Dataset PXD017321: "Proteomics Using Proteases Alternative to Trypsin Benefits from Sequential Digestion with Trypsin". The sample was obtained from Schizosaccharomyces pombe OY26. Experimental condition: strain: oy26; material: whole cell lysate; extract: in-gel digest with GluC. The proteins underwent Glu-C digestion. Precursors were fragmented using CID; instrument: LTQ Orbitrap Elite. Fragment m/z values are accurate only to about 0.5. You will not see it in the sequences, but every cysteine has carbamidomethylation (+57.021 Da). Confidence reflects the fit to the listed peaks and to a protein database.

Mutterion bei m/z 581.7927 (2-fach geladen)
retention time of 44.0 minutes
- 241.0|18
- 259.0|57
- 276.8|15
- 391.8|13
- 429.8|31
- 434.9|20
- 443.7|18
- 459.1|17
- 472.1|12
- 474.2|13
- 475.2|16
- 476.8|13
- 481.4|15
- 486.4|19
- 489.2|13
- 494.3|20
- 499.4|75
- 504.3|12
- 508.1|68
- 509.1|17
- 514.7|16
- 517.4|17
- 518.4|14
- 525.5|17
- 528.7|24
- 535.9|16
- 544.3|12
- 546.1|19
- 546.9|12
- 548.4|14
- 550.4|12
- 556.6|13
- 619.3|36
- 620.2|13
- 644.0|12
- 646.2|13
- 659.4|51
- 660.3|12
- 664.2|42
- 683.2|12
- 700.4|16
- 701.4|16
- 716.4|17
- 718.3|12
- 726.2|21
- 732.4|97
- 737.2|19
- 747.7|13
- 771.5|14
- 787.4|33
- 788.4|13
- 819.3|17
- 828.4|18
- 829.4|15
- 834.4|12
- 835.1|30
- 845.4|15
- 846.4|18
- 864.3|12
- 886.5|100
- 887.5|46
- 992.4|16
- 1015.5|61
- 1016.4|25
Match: VAKTVCQVEE (confident, 99%)
Modifications: only the fixed ones
Theoretical neutral mass: 1161.5700 Da
Precursor mass error: +0.8 ppm
Bond coverage: 7 of 9
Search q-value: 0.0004
From protein: Mitochondrial fusion and transport protein ugo1 (ugo1, Q9UTF8)
Species: Schizosaccharomyces pombe
Order taken from the database: V1-A2, T4-V5
Assignments:
- 241.0|18 "unassigned"
- 259.0|57 "unassigned"
- 276.8|15 "unassigned"
- 391.8|13 "unassigned"
- 429.8|31 "unassigned"
- 434.9|20 "unassigned"
- 443.7|18 "unassigned"
- 459.1|17 "unassigned"
- 472.1|12 "unassigned"
- 474.2|13 "unassigned"
- 475.2|16 "unassigned"
- 476.8|13 "unassigned"
- 481.4|15 "unassigned"
- 486.4|19 "unassigned"
- 489.2|13 "unassigned"
- 494.3|20 "unassigned"
- 499.4|75 "unassigned"
- 504.3|12 "y4"
- 508.1|68 "unassigned"
- 509.1|17 "unassigned"
- 514.7|16 "unassigned"
- 517.4|17 "unassigned"
- 518.4|14 "unassigned"
- 525.5|17 "unassigned"
- 528.7|24 "unassigned"
- 535.9|16 "unassigned"
- 544.3|12 "unassigned"
- 546.1|19 "unassigned"
- 546.9|12 "unassigned"
- 548.4|14 "unassigned"
- 550.4|12 "unassigned"
- 556.6|13 "unassigned"
- 619.3|36 "unassigned"
- 620.2|13 "unassigned"
- 644.0|12 "unassigned"
- 646.2|13 "unassigned"
- 659.4|51 "b6"
- 660.3|12 "b6 isotope"
- 664.2|42 "y5"
- 683.2|12 "unassigned"
- 700.4|16 "unassigned"
- 701.4|16 "unassigned"
- 716.4|17 "unassigned"
- 718.3|12 "unassigned"
- 726.2|21 "unassigned"
- 732.4|97 "unassigned"
- 737.2|19 "unassigned"
- 747.7|13 "unassigned"
- 771.5|14 "unassigned"
- 787.4|33 "b7"
- 788.4|13 "b7 isotope"
- 819.3|17 "unassigned"
- 828.4|18 "unassigned"
- 829.4|15 "unassigned"
- 834.4|12 "unassigned"
- 835.1|30 "unassigned"
- 845.4|15 "unassigned"
- 846.4|18 "unassigned"
- 864.3|12 "y7"
- 886.5|100 "b8"
- 887.5|46 "b8 isotope"
- 992.4|16 "y8"
- 1015.5|61 "b9"
- 1016.4|25 "b9 isotope"